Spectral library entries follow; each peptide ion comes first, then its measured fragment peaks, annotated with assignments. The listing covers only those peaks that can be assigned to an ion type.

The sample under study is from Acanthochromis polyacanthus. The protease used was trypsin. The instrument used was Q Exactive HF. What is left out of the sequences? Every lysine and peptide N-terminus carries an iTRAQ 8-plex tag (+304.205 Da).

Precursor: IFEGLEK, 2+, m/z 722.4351
1026.5768 30 "y6"
993.5555 12 "b6"
879.5144 5 "y5"
864.5143 5 "b5"
751.4370 14 "b4"
750.4623 21 "y4"
694.4049 18 "b3"
580.3568 13 "y2"
565.3624 17 "b2"
451.3166 45 "y1"
418.2947 100 "b1"
390.2989 17 "a1"
305.2102 44 "whole tag"
Chance of being right: 0.99

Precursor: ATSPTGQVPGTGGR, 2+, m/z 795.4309
1214.6128 53 "y13"
1113.5616 39 "y12"
1046.5817 16 "b8"
1026.5331 50 "y11"
947.5143 20 "b7"
828.4239 10 "y9"
643.3509 14 "y7"
564.3263 27 "b3"
546.3145 17 "b3-H2O"
544.2834 57 "y6"
527.2565 17 "y6-NH3"
477.2953 26 "b2"
459.2852 14 "b2-H2O"
376.2474 100 "b1"
348.2505 12 "a1"
305.2100 20 "whole tag"
289.1624 9 "y3"
175.1189 26 "y1"
Chance of being right: 0.99

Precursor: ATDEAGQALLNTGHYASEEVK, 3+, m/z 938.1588
1546.7737 9 "b13"
1538.7571 8 "y11"
1424.7209 10 "y10"
1388.7089 13 "b11"
1323.6788 18 "y9"
1274.6934 19 "b10"
1266.6497 9 "y8"
1161.6000 40 "b9"
1129.6074 35 "y7"
1048.5154 59 "b8"
977.4778 31 "b7"
966.5392 56 "y6"
895.4994 37 "y5"
849.4238 16 "b6"
842.4252 9 "b14^2+"
808.4652 10 "y4"
792.3992 30 "b5"
721.3658 32 "b4"
679.4257 21 "y3"
662.3408 5 "y9^2+"
592.3228 45 "b3"
550.3824 27 "y2"
477.2926 11 "b2"
451.3154 77 "y1"
376.2473 72 "b1"
348.2511 8 "a1"
305.2097 29 "whole tag"
301.1275 9 "int. HY"
296.1331 5 "int. TGH"
273.1350 7 "int. HY-CO"
257.1237 12 "int. AGQ"
216.0970 9 "int. NT"
195.0872 12 "int. GH"
167.0934 14 "int. GH-CO"
110.0716 100 "imm(H)"
Chance of being right: 0.99

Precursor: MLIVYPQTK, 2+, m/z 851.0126
1152.7019 9 "y7"
1039.6097 15 "y6"
940.5381 28 "y5"
924.5518 30 "b5"
777.4761 78 "y4"
761.4886 61 "b4"
733.4907 5 "a4"
662.4197 71 "b3"
634.4286 14 "a3"
552.3669 20 "y2"
549.3354 84 "b2"
521.3428 15 "a2"
473.2747 6 "int. IVYP"
451.3161 47 "y1"
436.2515 100 "b1"
408.2557 16 "a1"
327.1671 8 "int. PQT"
305.2103 39 "whole tag"
226.1185 14 "int. PQ"
136.0758 23 "imm(Y)"
101.0714 5 "imm(Q)"
Chance of being right: 0.99

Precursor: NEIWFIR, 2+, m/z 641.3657
994.5184 5 "b5"
977.5126 38 "b5-NH3"
863.4761 4 "y6"
847.4471 9 "b4"
734.4301 9 "y5"
661.3833 18 "b3"
633.3817 3 "a3"
621.3480 3 "y4"
548.2926 12 "b2"
435.2680 4 "y3"
419.2498 14 "b1"
418.2372 3 "y3-NH3"
305.2087 14 "whole tag"
288.2010 4 "y2"
271.1759 10 "y2-NH3"
175.1185 100 "y1"
159.0913 24 "imm(W)"
158.0923 5 "y1-NH3"
157.1089 4 "y1-H2O"
112.0869 9 "imm(R-NH3)"
102.0554 3 "imm(E)"
Chance of being right: 0.99

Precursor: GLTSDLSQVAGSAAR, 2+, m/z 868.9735
1375.7002 13 "y14"
1262.6223 41 "y13"
1161.5872 29 "y12"
1074.5380 13 "y11"
959.5249 66 "y10"
891.4946 15 "b6"
846.4457 21 "y9"
778.4224 45 "b5"
631.3533 7 "y7"
532.2830 20 "y6"
475.3155 48 "b2"
461.2451 15 "y5"
447.3212 40 "a2"
362.2314 81 "b1"
305.2094 40 "whole tag"
175.1190 100 "y1"
158.0923 16 "y1-NH3"
112.0870 11 "imm(R-NH3)"
Chance of being right: 0.99